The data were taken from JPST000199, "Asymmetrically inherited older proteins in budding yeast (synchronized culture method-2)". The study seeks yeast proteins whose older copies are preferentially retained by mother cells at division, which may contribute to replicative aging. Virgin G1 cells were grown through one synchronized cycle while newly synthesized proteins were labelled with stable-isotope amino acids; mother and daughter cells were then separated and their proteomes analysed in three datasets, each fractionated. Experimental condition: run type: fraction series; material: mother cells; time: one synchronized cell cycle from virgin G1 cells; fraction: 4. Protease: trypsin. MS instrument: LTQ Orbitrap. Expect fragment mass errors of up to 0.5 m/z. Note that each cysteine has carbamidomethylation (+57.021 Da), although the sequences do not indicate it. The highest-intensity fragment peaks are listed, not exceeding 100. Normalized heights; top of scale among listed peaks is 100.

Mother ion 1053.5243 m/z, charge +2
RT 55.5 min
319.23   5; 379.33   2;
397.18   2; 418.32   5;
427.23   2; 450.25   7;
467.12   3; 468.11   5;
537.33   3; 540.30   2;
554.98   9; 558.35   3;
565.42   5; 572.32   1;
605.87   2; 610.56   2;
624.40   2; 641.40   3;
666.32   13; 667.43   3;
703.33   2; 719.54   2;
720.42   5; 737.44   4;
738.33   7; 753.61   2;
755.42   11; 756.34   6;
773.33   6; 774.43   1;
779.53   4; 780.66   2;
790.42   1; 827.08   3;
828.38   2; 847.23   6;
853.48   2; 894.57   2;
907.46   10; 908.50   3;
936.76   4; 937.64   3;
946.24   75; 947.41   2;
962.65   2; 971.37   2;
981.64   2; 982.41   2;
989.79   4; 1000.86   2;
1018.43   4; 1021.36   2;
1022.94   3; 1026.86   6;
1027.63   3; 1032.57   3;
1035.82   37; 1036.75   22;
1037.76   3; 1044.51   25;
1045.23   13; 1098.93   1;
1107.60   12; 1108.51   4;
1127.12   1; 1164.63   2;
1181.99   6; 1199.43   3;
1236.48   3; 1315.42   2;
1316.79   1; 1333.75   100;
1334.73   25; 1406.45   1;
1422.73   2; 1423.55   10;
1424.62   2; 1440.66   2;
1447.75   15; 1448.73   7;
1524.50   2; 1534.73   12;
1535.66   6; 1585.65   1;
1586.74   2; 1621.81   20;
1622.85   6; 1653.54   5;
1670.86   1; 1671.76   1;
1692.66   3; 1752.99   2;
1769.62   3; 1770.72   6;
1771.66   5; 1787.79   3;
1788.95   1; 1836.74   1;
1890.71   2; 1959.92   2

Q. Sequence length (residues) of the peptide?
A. 20 residues in total.

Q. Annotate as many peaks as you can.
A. y3 (319.23), y4 (418.32), y5 (565.42), y6 (666.32), y7 (779.53), y8 (907.46), y10 (1107.60), y12 (1333.75), y13 (1447.75), y14 (1534.73), y15 (1621.81), y18++ (946.24), b8 (773.33), b12 (1199.43), b14 (1440.66), b17 (1787.79), b4-NH3 (397.18), b5-H2O (467.12), b5-NH3 (468.11), b7-H2O (641.40), b8-H2O (755.42), b9-NH3 (853.48), b10-NH3 (982.41), b14-H2O (1422.73), b14-NH3 (1423.55), b17-NH3 (1770.72), precursor-H2O++ (1044.51), precursor-NH3++ (1045.23), b8 isotope (774.43), y7 isotope (780.66), y8 isotope (908.50), y10 isotope (1108.51), y12 isotope (1334.73), b14-NH3 isotope (1424.62), y13 isotope (1448.73), y14 isotope (1535.66), y15 isotope (1622.85), b17-NH3 isotope (1771.66), b17 isotope (1788.95)

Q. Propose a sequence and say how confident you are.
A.
#1 QSPTASSNPEAEQITFVTAK | 0.99

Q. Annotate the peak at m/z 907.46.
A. For m/z 907.46, the assignment is y8: the last 8 residues (QITFVTAK), charge 1+.

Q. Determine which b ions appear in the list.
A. b8, b12, b14 and b17.